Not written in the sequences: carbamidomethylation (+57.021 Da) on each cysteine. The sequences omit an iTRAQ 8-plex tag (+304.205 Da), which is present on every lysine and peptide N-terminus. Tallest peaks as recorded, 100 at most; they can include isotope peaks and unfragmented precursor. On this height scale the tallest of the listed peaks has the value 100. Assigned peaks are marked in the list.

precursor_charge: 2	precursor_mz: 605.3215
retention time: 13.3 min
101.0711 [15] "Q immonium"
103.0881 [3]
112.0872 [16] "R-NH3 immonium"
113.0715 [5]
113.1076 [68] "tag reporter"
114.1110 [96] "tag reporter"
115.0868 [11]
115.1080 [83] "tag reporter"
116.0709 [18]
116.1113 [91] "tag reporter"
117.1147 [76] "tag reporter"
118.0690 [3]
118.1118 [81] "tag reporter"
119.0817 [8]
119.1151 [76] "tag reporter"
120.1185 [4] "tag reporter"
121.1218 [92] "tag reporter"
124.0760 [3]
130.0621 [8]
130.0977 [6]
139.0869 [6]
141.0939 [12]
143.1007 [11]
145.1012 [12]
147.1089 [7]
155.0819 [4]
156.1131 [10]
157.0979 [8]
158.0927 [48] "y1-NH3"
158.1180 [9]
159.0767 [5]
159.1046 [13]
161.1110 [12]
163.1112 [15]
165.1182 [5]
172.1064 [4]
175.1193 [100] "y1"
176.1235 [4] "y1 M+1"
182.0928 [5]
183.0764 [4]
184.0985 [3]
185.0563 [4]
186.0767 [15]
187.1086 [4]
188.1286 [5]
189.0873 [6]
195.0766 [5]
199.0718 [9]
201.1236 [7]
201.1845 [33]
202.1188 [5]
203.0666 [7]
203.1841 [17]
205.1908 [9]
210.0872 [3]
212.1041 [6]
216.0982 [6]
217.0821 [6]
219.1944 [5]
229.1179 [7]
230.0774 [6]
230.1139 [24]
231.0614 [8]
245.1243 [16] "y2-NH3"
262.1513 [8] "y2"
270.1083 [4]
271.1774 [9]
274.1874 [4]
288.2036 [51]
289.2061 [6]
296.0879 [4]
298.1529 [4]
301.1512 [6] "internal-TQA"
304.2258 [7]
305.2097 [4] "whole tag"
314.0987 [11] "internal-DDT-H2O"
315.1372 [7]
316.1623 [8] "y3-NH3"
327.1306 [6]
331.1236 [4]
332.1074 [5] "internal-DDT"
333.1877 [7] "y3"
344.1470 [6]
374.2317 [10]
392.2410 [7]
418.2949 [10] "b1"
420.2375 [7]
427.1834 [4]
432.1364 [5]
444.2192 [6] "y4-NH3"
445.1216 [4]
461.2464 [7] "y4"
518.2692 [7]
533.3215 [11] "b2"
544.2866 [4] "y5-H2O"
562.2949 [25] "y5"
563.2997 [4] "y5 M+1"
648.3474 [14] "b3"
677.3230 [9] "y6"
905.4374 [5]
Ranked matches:
1. LDDTQASR - firm, 99%
Mods: only the fixed ones
Formula: C42[13C]7H84N15[15N]O19
Monoisotopic mass: 1208.6304 Da
Mass error: -1.6 ppm
Cleavages seen: 7 of 7
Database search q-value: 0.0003
Residues whose order the peaks leave open: none

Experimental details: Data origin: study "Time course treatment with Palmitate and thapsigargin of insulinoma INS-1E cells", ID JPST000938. Taxon: Rattus rattus. Experimental condition: material: INS-1E insulinoma cells; strain: INS-1E. Protease used: trypsin. The mass spectrometer used was LTQ Orbitrap Velos, with HCD as the fragmentation method.